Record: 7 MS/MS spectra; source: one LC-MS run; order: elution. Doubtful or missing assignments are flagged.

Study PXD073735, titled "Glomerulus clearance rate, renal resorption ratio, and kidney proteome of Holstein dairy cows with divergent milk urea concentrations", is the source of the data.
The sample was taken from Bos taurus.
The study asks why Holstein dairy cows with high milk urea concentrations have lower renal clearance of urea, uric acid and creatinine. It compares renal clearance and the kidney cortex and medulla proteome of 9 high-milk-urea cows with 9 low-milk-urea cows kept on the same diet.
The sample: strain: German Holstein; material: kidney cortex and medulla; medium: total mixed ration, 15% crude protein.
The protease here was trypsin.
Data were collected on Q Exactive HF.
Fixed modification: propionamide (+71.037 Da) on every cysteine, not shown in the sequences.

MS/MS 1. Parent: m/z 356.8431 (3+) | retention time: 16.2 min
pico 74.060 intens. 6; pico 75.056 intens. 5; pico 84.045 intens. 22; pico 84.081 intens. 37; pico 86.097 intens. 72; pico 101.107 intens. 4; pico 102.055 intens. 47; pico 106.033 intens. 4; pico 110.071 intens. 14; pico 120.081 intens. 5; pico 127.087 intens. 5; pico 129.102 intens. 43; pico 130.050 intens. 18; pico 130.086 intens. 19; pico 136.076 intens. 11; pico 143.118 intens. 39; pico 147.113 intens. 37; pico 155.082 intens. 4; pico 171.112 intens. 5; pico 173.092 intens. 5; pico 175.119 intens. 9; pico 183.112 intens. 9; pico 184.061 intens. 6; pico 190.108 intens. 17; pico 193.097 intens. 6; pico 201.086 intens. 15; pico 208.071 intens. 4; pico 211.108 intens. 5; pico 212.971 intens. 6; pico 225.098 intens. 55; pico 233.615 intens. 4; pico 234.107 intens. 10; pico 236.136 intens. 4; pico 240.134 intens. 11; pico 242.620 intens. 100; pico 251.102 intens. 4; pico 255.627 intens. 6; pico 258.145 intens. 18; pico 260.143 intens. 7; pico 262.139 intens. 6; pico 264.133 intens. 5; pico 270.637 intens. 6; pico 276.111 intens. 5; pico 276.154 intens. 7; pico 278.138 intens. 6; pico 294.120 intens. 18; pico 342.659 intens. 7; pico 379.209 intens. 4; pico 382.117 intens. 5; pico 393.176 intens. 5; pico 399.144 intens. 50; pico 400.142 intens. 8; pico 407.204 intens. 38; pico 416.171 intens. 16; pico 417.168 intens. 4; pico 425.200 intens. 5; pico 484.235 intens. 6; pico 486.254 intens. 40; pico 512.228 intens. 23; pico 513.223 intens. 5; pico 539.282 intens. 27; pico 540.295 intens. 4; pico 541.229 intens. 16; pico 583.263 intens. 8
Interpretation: SHCIAEVE[Dehydrated]K
Estimated probability: 0.55
Alternatives: SHCIAE[Dehydrated]VEK 0.30
Same sequence; the site is what is uncertain.
Observed mass: 1067.507 Da
Explained peaks, assuming the first:
pico 74.060 intens. 6 <y1^2>; pico 75.056 intens. 5 <?>; pico 84.045 intens. 22 <immonium E-H2O>; pico 84.081 intens. 37 <immonium K-NH3>; pico 86.097 intens. 72 <immonium L/I>; pico 101.107 intens. 4 <immonium K>; pico 102.055 intens. 47 <immonium E>; pico 106.033 intens. 4 <?>; pico 110.071 intens. 14 <immonium H>; pico 120.081 intens. 5 <?>; pico 127.087 intens. 5 <?>; pico 129.102 intens. 43 <y1-H2O>; pico 130.050 intens. 18 <?>; pico 130.086 intens. 19 <y1-NH3>; pico 136.076 intens. 11 <?>; pico 143.118 intens. 39 <?>; pico 147.113 intens. 37 <y1>; pico 155.082 intens. 4 <?>; pico 171.112 intens. 5 <?>; pico 173.092 intens. 5 <?>; pico 175.119 intens. 9 <?>; pico 183.112 intens. 9 <?>; pico 184.061 intens. 6 <?>; pico 190.108 intens. 17 <?>; pico 193.097 intens. 6 <?>; pico 201.086 intens. 15 <?>; pico 208.071 intens. 4 <?>; pico 211.108 intens. 5 <?>; pico 212.971 intens. 6 <?>; pico 225.098 intens. 55 <b2>; pico 233.615 intens. 4 <?>; pico 234.107 intens. 10 <?>; pico 236.136 intens. 4 <?>; pico 240.134 intens. 11 <y2-H2O>; pico 242.620 intens. 100 <?>; pico 251.102 intens. 4 <?>; pico 255.627 intens. 6 <?>; pico 258.145 intens. 18 <y2>; pico 260.143 intens. 7 <?>; pico 262.139 intens. 6 <?>; pico 264.133 intens. 5 <?>; pico 270.637 intens. 6 <y5-NH3^2>; pico 276.111 intens. 5 <?>; pico 276.154 intens. 7 <?>; pico 278.138 intens. 6 <?>; pico 294.120 intens. 18 <?>; pico 342.659 intens. 7 <?>; pico 379.209 intens. 4 <?>; pico 382.117 intens. 5 <?>; pico 393.176 intens. 5 <?>; pico 399.144 intens. 50 <b3>; pico 400.142 intens. 8 <?>; pico 407.204 intens. 38 <?>; pico 416.171 intens. 16 <?>; pico 417.168 intens. 4 <?>; pico 425.200 intens. 5 <?>; pico 484.235 intens. 6 <a4>; pico 486.254 intens. 40 <y4>; pico 512.228 intens. 23 <b4>; pico 513.223 intens. 5 <?>; pico 539.282 intens. 27 <y5-H2O>; pico 540.295 intens. 4 <?>; pico 541.229 intens. 16 <?>; pico 583.263 intens. 8 <b5>

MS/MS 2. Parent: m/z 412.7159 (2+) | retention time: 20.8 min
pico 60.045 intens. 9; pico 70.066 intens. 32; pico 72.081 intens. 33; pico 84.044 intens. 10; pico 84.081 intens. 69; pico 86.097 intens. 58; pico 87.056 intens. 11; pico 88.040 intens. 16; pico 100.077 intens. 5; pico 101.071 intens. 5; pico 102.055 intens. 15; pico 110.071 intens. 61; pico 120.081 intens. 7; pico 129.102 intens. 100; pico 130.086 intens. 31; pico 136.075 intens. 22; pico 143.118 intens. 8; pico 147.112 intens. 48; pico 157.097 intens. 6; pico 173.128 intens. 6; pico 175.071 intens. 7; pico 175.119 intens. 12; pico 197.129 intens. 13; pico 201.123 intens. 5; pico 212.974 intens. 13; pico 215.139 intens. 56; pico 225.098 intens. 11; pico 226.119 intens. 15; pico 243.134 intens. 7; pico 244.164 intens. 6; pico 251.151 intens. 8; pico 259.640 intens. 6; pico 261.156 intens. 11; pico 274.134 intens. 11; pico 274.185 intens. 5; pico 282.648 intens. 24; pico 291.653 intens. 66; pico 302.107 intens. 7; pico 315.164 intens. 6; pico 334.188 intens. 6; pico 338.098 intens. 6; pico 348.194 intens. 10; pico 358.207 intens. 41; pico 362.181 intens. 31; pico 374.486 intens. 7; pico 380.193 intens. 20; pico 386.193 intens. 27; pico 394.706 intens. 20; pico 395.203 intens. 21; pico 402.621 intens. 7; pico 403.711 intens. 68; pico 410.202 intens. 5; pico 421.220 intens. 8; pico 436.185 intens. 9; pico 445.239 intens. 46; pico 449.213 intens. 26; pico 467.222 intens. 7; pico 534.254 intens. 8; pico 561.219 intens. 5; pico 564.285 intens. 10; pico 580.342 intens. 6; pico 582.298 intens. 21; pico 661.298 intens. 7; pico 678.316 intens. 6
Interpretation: ELHSPNK
Estimated probability: 0.99
Error: -1.9 ppm; Intensity explained: 72%; Observed mass: 823.417 Da; Stretches of unproven order: none
Explained peaks:
pico 60.045 intens. 9 <immonium S>; pico 70.066 intens. 32 <immonium P>; pico 72.081 intens. 33 <?>; pico 84.044 intens. 10 <immonium E-H2O>; pico 84.081 intens. 69 <immonium K-NH3>; pico 86.097 intens. 58 <immonium L/I>; pico 87.056 intens. 11 <immonium N>; pico 88.040 intens. 16 <?>; pico 100.077 intens. 5 <?>; pico 101.071 intens. 5 <?>; pico 102.055 intens. 15 <a1>; pico 110.071 intens. 61 <immonium H>; pico 120.081 intens. 7 <?>; pico 129.102 intens. 100 <y1-H2O>; pico 130.086 intens. 31 <y1-NH3>; pico 136.075 intens. 22 <?>; pico 143.118 intens. 8 <?>; pico 147.112 intens. 48 <y1>; pico 157.097 intens. 6 <?>; pico 173.128 intens. 6 <?>; pico 175.071 intens. 7 <?>; pico 175.119 intens. 12 <?>; pico 197.129 intens. 13 <?>; pico 201.123 intens. 5 <?>; pico 212.974 intens. 13 <?>; pico 215.139 intens. 56 <a2>; pico 225.098 intens. 11 <internal HS>; pico 226.119 intens. 15 <?>; pico 243.134 intens. 7 <b2>; pico 244.164 intens. 6 <?>; pico 251.151 intens. 8 <internal LH>; pico 259.640 intens. 6 <?>; pico 261.156 intens. 11 <y2>; pico 274.134 intens. 11 <?>; pico 274.185 intens. 5 <?>; pico 282.648 intens. 24 <y5-H2O^2>; pico 291.653 intens. 66 <y5^2>; pico 302.107 intens. 7 <?>; pico 315.164 intens. 6 <?>; pico 334.188 intens. 6 <?>; pico 338.098 intens. 6 <?>; pico 348.194 intens. 10 <y6^2>; pico 358.207 intens. 41 <y3>; pico 362.181 intens. 31 <b3-H2O>; pico 374.486 intens. 7 <?>; pico 380.193 intens. 20 <b3>; pico 386.193 intens. 27 <?>; pico 394.706 intens. 20 <?>; pico 395.203 intens. 21 <?>; pico 402.621 intens. 7 <?>; pico 403.711 intens. 68 <precursor-H2O^2>; pico 410.202 intens. 5 <?>; pico 421.220 intens. 8 <?>; pico 436.185 intens. 9 <?>; pico 445.239 intens. 46 <y4>; pico 449.213 intens. 26 <b4-H2O>; pico 467.222 intens. 7 <b4>; pico 534.254 intens. 8 <?>; pico 561.219 intens. 5 <?>; pico 564.285 intens. 10 <?>; pico 580.342 intens. 6 <?>; pico 582.298 intens. 21 <y5>; pico 661.298 intens. 7 <b6-NH3>; pico 678.316 intens. 6 <b6>

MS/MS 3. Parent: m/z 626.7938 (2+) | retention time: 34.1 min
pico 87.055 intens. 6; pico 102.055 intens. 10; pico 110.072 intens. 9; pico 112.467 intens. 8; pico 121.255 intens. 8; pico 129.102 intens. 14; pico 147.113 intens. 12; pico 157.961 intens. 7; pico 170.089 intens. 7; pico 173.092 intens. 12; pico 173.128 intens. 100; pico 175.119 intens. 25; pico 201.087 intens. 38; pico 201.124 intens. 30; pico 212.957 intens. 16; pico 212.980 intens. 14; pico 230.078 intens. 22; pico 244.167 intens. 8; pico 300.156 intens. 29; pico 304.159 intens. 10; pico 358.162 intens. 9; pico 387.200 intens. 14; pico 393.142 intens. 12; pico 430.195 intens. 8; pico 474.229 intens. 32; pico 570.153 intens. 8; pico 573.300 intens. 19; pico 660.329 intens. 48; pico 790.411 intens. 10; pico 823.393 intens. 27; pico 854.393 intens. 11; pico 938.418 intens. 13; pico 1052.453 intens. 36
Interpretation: SINDYSVSPDR
Estimated probability: 0.99
Error: -0.1 ppm; Intensity explained: 62%; Observed mass: 1251.573 Da; Stretches of unproven order: S1-I2, P9-D10
Explained peaks:
pico 87.055 intens. 6 <immonium N>; pico 102.055 intens. 10 <?>; pico 110.072 intens. 9 <?>; pico 112.467 intens. 8 <?>; pico 121.255 intens. 8 <?>; pico 129.102 intens. 14 <?>; pico 147.113 intens. 12 <?>; pico 157.961 intens. 7 <?>; pico 170.089 intens. 7 <?>; pico 173.092 intens. 12 <?>; pico 173.128 intens. 100 <a2>; pico 175.119 intens. 25 <y1>; pico 201.087 intens. 38 <?>; pico 201.124 intens. 30 <b2>; pico 212.957 intens. 16 <?>; pico 212.980 intens. 14 <?>; pico 230.078 intens. 22 <internal ND>; pico 244.167 intens. 8 <?>; pico 300.156 intens. 29 <?>; pico 304.159 intens. 10 <?>; pico 358.162 intens. 9 <?>; pico 387.200 intens. 14 <y3>; pico 393.142 intens. 12 <internal NDY>; pico 430.195 intens. 8 <b4>; pico 474.229 intens. 32 <y4>; pico 570.153 intens. 8 <?>; pico 573.300 intens. 19 <y5>; pico 660.329 intens. 48 <y6>; pico 790.411 intens. 10 <?>; pico 823.393 intens. 27 <y7>; pico 854.393 intens. 11 <?>; pico 938.418 intens. 13 <y8>; pico 1052.453 intens. 36 <y9>

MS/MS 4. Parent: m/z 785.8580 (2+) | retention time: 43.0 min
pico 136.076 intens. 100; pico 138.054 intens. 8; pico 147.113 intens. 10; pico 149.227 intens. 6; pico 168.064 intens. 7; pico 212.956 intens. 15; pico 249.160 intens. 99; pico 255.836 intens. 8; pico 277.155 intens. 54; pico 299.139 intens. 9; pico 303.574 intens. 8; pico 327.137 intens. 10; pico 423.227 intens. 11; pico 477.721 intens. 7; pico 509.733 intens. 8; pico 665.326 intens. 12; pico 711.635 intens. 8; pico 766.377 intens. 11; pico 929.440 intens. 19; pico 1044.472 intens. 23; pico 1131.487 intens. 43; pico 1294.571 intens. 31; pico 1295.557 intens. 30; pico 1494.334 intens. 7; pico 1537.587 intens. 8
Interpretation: IYYSDYTNQM[Dioxidation]IK
Estimated probability: 0.90
Error: -0.4 ppm; Intensity explained: 78%; Observed mass: 1569.701 Da; Stretches of unproven order: I1-Y2, N8-Q9, M10-I11
Explained peaks:
pico 136.076 intens. 100 <immonium Y>; pico 138.054 intens. 8 <?>; pico 147.113 intens. 10 <y1>; pico 149.227 intens. 6 <?>; pico 168.064 intens. 7 <?>; pico 212.956 intens. 15 <?>; pico 249.160 intens. 99 <a2>; pico 255.836 intens. 8 <?>; pico 277.155 intens. 54 <b2>; pico 299.139 intens. 9 <internal YY-CO>; pico 303.574 intens. 8 <?>; pico 327.137 intens. 10 <internal YY>; pico 423.227 intens. 11 <y3>; pico 477.721 intens. 7 <?>; pico 509.733 intens. 8 <?>; pico 665.326 intens. 12 <y5>; pico 711.635 intens. 8 <?>; pico 766.377 intens. 11 <y6>; pico 929.440 intens. 19 <y7>; pico 1044.472 intens. 23 <y8>; pico 1131.487 intens. 43 <y9>; pico 1294.571 intens. 31 <y10>; pico 1295.557 intens. 30 <?>; pico 1494.334 intens. 7 <?>; pico 1537.587 intens. 8 <?>

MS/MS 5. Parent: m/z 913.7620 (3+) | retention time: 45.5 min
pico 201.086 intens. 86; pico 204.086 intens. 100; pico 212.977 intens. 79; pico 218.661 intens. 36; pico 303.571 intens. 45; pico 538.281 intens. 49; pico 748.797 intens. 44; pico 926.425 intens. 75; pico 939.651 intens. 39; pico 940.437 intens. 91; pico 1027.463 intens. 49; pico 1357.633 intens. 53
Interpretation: AEAEASRPQPCVATTQTSWDYVEK at M+1
Estimated probability: 0.90
Intensity explained: 54%; Observed mass: 2738.264 Da (M+1 peak); Stretches of unproven order: A1-E2, A3-Q9, P10-A13, T14-Q16, S18-D20, Y21-K24
Explained peaks:
pico 201.086 intens. 86 <b2>; pico 204.086 intens. 100 <?>; pico 212.977 intens. 79 <?>; pico 218.661 intens. 36 <?>; pico 303.571 intens. 45 <?>; pico 538.281 intens. 49 <y4>; pico 748.797 intens. 44 <?>; pico 926.425 intens. 75 <y7>; pico 939.651 intens. 39 <?>; pico 940.437 intens. 91 <b9>; pico 1027.463 intens. 49 <y8>; pico 1357.633 intens. 53 <y11>

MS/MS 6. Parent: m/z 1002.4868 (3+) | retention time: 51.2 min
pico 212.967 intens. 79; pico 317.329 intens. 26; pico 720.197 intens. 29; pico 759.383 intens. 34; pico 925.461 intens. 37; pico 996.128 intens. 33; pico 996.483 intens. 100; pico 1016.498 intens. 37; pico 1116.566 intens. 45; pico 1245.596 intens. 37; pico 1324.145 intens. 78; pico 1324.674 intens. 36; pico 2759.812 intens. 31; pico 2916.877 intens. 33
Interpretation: DDKGTEQSITVAQDEGIRPN[Deamidated]TTMEGLAK
Estimated probability: 0.45
Observed mass: 3004.439 Da
Explained peaks:
pico 212.967 intens. 79 <?>; pico 317.329 intens. 26 <?>; pico 720.197 intens. 29 <?>; pico 759.383 intens. 34 <y14^2>; pico 925.461 intens. 37 <?>; pico 996.128 intens. 33 <?>; pico 996.483 intens. 100 <precursor-H2O^3>; pico 1016.498 intens. 37 <y19^2>; pico 1116.566 intens. 45 <y21^2>; pico 1245.596 intens. 37 <b12>; pico 1324.145 intens. 78 <y25^2>; pico 1324.674 intens. 36 <?>; pico 2759.812 intens. 31 <?>; pico 2916.877 intens. 33 <?>

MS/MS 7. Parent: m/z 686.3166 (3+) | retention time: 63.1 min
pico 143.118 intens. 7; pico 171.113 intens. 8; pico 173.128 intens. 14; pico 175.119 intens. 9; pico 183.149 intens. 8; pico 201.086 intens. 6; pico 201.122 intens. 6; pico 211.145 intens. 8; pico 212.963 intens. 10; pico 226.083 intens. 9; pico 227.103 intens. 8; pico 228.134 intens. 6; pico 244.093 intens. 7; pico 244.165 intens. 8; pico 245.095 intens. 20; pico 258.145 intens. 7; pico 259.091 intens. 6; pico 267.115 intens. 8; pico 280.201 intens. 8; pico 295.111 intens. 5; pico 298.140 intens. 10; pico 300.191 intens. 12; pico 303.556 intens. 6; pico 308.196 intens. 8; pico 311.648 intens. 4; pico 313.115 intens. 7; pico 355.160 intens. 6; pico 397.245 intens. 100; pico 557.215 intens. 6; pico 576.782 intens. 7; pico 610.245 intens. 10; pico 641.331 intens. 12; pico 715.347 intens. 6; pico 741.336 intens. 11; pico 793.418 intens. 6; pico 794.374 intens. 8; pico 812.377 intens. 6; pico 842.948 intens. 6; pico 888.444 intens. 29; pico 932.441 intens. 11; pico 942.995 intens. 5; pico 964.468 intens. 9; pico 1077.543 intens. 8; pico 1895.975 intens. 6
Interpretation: ENSPEALAETASESPM[Oxidation]PPLA
Estimated probability: 0.85
Error: -1.3 ppm; Intensity explained: 55%; Observed mass: 2055.928 Da; Stretches of unproven order: E1-N2, S3-E5, A6-L7, E9-S14, P15-M16, P18-A20
Explained peaks:
pico 143.118 intens. 7 <?>; pico 171.113 intens. 8 <?>; pico 173.128 intens. 14 <?>; pico 175.119 intens. 9 <?>; pico 183.149 intens. 8 <internal PL-CO>; pico 201.086 intens. 6 <internal EA>; pico 201.122 intens. 6 <?>; pico 211.145 intens. 8 <internal PL>; pico 212.963 intens. 10 <?>; pico 226.083 intens. 9 <b2-H2O>; pico 227.103 intens. 8 <internal PE>; pico 228.134 intens. 6 <?>; pico 244.093 intens. 7 <b2>; pico 244.165 intens. 8 <?>; pico 245.095 intens. 20 <internal PM[Oxidation]>; pico 258.145 intens. 7 <?>; pico 259.091 intens. 6 <?>; pico 267.115 intens. 8 <?>; pico 280.201 intens. 8 <?>; pico 295.111 intens. 5 <?>; pico 298.140 intens. 10 <internal PEA>; pico 300.191 intens. 12 <y3>; pico 303.556 intens. 6 <?>; pico 308.196 intens. 8 <internal PPL>; pico 311.648 intens. 4 <?>; pico 313.115 intens. 7 <b3-H2O>; pico 355.160 intens. 6 <?>; pico 397.245 intens. 100 <y4>; pico 557.215 intens. 6 <b5>; pico 576.782 intens. 7 <?>; pico 610.245 intens. 10 <b6-H2O>; pico 641.331 intens. 12 <y6>; pico 715.347 intens. 6 <?>; pico 741.336 intens. 11 <b7>; pico 793.418 intens. 6 <?>; pico 794.374 intens. 8 <b8-H2O>; pico 812.377 intens. 6 <b8>; pico 842.948 intens. 6 <?>; pico 888.444 intens. 29 <?>; pico 932.441 intens. 11 <?>; pico 942.995 intens. 5 <?>; pico 964.468 intens. 9 <?>; pico 1077.543 intens. 8 <?>; pico 1895.975 intens. 6 <?>